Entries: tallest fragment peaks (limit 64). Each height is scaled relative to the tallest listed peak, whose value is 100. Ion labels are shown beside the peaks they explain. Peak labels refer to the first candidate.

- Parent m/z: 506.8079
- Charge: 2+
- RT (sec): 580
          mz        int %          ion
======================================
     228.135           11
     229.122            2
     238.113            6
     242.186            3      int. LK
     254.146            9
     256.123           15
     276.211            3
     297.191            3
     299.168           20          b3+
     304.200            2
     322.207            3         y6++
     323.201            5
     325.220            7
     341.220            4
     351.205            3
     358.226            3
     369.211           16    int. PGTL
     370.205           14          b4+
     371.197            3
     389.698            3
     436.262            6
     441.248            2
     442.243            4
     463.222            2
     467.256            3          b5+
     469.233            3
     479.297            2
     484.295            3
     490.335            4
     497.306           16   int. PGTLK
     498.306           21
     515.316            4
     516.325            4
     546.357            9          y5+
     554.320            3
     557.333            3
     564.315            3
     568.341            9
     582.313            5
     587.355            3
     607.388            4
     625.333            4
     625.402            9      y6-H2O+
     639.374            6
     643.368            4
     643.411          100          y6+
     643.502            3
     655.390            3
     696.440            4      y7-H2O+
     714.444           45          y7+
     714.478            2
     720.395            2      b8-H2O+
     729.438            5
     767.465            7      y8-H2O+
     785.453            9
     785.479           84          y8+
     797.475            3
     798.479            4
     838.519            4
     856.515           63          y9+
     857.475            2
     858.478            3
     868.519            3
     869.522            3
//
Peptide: [Carbamidomethyl]-VAAAPGTLKK (prob. 0.85); or other (prob. 0.15)
Mods: carbamidomethylation on the N-terminus; Chemical formula: C45H81N13O13; Precursor mass error: -6.3 ppm; Share of listed intensity explained: 65%; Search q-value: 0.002; Order not shown by the fragments: G6-K10

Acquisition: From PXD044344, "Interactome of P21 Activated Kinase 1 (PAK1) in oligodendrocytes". This sample is of Rattus norvegicus origin. Sample conditions: material: primary oligodendrocyte culture cells; treatment: anti-PAK1 immunoprecipitation; time: 4 days in vitro; extract: PAK1 immunoprecipitate, in-gel trypsin digest. The enzyme used for digestion was trypsin. Instrument for these spectra: timsTOF Pro.